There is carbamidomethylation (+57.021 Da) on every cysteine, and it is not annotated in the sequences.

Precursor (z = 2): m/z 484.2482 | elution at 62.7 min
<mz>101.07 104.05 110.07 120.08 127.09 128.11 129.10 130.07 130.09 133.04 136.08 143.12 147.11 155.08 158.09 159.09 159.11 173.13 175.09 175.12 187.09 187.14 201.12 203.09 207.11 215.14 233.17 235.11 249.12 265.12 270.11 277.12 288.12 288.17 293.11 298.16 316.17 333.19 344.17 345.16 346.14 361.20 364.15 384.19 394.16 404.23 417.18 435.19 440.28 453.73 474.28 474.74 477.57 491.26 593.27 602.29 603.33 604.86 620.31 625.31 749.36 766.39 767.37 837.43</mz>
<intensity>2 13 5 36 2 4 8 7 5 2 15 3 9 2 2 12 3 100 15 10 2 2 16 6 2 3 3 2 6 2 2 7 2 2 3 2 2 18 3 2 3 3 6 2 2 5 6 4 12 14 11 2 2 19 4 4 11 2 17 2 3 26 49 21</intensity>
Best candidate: SLFESAWK
Probability: 0.99
Alternatives: none
Molecular formula: C46H66N10O13 | Calculated mass: 966.4811 Da | Precursor error: +0.8 ppm | Bond coverage: 6 of 7 | Order not fixed by the main ion series: S1-L2
Marked peaks: 120.08 (imm F), 129.10 (y1-H2O), 130.09 (y1-NH3), 147.11 (y1), 159.09 (imm W), 173.13 (a2), 201.12 (b2), 249.12 (int FE-CO), 270.11 (int ESA-H2O), 277.12 (int FE), 288.12 (int ESA), 316.17 (y2-NH3), 333.19 (y2), 345.16 (int SAW), 346.14 (int FES-H2O), 364.15 (int FES), 384.19 (y6++), 404.23 (y3), 435.19 (int FESA), 491.26 (y4), 602.29 (y5-H2O), 620.31 (y5), 749.36 (y6-H2O), 767.37 (y6)

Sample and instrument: The sample was obtained from Homo sapiens. Experimental condition: material: bladder tissue; method: LC-MS/MS, Q Exactive HF. The enzyme used for digestion was trypsin. Fragmentation used: HCD.